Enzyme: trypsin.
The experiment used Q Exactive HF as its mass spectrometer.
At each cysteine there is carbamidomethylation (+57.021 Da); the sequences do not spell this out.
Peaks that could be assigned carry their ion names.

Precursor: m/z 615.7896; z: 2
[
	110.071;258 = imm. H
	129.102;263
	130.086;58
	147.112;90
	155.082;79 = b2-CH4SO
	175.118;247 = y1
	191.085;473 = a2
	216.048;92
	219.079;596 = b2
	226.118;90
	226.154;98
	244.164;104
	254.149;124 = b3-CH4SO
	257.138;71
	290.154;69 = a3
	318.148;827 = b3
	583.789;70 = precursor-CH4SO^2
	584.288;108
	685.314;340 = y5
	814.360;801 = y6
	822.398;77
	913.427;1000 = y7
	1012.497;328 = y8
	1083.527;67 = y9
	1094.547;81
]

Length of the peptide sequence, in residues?
The peptide has 10 residues.

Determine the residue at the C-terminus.
Arginine, i.e. R.

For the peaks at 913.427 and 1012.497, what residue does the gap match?
Taking the difference yields 99.070, in agreement with valine (V), residue mass 99.068.

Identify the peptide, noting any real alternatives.
M[Oxidation]AVVECVNHR [0.99]

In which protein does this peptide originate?
Peptidase M24 domain-containing protein (A0A7M7Q978), residues 289 to 298; the same sequence is also encoded elsewhere (other genes: 2).